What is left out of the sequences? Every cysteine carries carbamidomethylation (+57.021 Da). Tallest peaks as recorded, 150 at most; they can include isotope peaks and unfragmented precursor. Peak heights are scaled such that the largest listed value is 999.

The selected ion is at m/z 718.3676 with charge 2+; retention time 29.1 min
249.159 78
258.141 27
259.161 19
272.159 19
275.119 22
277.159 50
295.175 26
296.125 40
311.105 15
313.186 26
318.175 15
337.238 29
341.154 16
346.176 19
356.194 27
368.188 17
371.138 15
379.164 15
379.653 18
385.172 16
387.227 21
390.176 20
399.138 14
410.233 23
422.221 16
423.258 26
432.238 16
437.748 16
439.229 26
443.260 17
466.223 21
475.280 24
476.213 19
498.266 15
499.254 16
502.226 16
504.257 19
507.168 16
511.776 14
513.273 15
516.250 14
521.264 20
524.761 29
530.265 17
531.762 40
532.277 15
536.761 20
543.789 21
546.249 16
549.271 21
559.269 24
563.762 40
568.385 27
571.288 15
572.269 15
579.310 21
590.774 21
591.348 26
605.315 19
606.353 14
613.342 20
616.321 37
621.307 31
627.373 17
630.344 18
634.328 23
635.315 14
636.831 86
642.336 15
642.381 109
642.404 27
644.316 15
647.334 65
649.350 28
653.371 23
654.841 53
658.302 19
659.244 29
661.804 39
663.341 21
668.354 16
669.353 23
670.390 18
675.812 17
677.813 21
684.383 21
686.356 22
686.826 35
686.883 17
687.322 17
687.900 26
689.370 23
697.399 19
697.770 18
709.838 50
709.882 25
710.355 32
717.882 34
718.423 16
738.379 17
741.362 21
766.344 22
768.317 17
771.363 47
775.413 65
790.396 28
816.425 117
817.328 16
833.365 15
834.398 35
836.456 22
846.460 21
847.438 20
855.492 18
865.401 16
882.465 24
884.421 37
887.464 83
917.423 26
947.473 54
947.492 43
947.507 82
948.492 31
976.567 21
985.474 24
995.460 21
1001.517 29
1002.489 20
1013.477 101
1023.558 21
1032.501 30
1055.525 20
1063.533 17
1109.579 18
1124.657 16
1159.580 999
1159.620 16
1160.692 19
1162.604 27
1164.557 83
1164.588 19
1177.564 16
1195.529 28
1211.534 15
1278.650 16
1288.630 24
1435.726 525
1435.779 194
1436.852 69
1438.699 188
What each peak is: 647.334 y5; 775.413 y6 +K; 846.460 y7 +A; 947.507 y8 +T; 531.762 y9++ +D; 1159.580 y10 +P; 636.831 y11++ +L; 277.159 b2 +YL; 258.141 y2-H2O; 571.288 y10-H2O++; 356.194 b3-H2O; 572.269 b5-H2O; 249.159 a2; 1435.726 parent; 385.172 int. PDTA
First choice: YLPDTAKEELEK
Probability correct: 99%
Elemental formula: C64H102N14O23
Error: -2.5 ppm
Species: Escherichia coli
Observed mass: 1434.721 Da

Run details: Species listed for the study: Saccharomyces cerevisiae and Escherichia coli str. K-12 substr. W3110. Recorded for this sample: extract: newly synthesised protein eluate (amino acid-blocked streptavidin beads). Enzymatic digestion was performed using trypsin. Source instrument: Bruker Daltonics timsTOF series.